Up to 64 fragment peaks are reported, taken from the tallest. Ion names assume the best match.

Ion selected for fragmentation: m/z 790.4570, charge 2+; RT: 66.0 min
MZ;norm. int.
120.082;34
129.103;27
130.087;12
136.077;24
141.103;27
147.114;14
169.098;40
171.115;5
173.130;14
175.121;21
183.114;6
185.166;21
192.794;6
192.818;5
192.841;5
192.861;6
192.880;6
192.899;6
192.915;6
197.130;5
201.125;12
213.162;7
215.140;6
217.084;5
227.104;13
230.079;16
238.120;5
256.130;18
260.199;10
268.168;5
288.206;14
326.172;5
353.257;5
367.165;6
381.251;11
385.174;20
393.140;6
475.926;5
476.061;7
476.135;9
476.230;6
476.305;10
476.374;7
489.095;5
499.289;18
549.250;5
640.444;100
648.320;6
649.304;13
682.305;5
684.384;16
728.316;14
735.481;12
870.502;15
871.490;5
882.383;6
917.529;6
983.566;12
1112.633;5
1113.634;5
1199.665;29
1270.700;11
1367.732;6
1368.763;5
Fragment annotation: y(1) +K at 147.114, y(2) +L at 260.199, y(6) at 640.444, y(8) +S[Formyl]D at 870.502, y(10) +EL at 1112.633, y(11) +S at 1199.665, y(12) +A at 1270.700, y(13)++ +P at 684.384, b(2) +VL at 213.162, b(4) +PA at 381.251, y(1)-H2O at 129.103, y(1)-NH3 at 130.087, a(2) at 185.166, a(4) at 353.257, internal-PAS-H2O at 238.120, internal-PAS at 256.130, internal-PGL at 268.168, internal-PASE at 385.174, y(10) iso1 at 1113.634
First choice: VLPASELS[Formyl]DPGLLLK, probability 0.90
Mods: formylation on S8; Molecular formula: C72H122N16O23; Error: +8.0 ppm; Backbone bonds with an ion: 8 of 14; Protein: Protein SLX4IP (SLX4IP, Q5VYV7); Residues: 333-347; Organism: Homo sapiens; Observed mass: 1578.899 Da; Residues the ladder does not order: V1-L2, E6-L7, S8-D9, P10-L13

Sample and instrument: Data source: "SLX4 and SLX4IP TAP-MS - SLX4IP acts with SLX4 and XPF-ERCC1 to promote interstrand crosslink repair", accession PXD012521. The material is from Homo sapiens. Protein digestion was performed with trypsin. Run on Q Exactive, fragmented with HCD.